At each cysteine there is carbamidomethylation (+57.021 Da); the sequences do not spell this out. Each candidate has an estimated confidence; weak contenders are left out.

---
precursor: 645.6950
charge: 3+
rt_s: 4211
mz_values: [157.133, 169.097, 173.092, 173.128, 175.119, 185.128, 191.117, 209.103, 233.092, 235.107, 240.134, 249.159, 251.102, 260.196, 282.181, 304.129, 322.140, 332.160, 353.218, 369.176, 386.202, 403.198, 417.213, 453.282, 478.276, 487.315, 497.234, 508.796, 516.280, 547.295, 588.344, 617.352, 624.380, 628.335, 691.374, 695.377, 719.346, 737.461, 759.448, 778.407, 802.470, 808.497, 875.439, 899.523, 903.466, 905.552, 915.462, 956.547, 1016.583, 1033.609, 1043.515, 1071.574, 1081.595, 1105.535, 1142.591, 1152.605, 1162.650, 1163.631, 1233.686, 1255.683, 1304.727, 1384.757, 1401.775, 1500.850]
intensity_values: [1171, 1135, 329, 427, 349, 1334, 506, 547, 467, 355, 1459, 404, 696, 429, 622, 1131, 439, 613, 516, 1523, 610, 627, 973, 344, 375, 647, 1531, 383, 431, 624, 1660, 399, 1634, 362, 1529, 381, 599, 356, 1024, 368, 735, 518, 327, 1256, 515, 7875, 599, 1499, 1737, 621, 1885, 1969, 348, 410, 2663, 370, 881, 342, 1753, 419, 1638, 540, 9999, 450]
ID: IAYSVPAAEQPAIHQVIK
Confidence in the match: confident
Mods: none
Theoretical neutral mass: 1934.0625 Da
Bonds covered: 13 of 17
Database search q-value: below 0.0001
Source protein: VOC domain-containing protein (g.31381, A0A1B6G0D8)
Neutral mass: 1934.063 Da
Explained peaks:
- 157.133: a2
- 169.097: internal PA
- 185.128: b2
- 233.092: internal YS-H2O
- 235.107: internal AY
- 240.134: internal PAA
- 251.102: internal YS
- 260.196: y2
- 282.181: internal PAI
- 304.129: internal AYS-H2O
- 322.140: internal AYS
- 369.176: internal PAAE
- 417.213: b4-H2O
- 453.282: y8^2
- 478.276: internal IHQV
- 487.315: y4
- 497.234: internal PAAEQ
- 508.796: y9-NH3^2
- 516.280: b5-H2O
- 547.295: internal PAIHQ
- 617.352: y11^2
- 624.380: y5
- 737.461: y6
- 808.497: y7
- 905.552: y8
- 1016.583: y9-NH3
- 1033.609: y9
- 1162.650: y10
- 1233.686: y11
- 1304.727: y12
- 1384.757: y13-NH3
- 1401.775: y13
- 1500.850: y14

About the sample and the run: The enzyme used for digestion was trypsin. The instrument used was Orbitrap Fusion Lumos.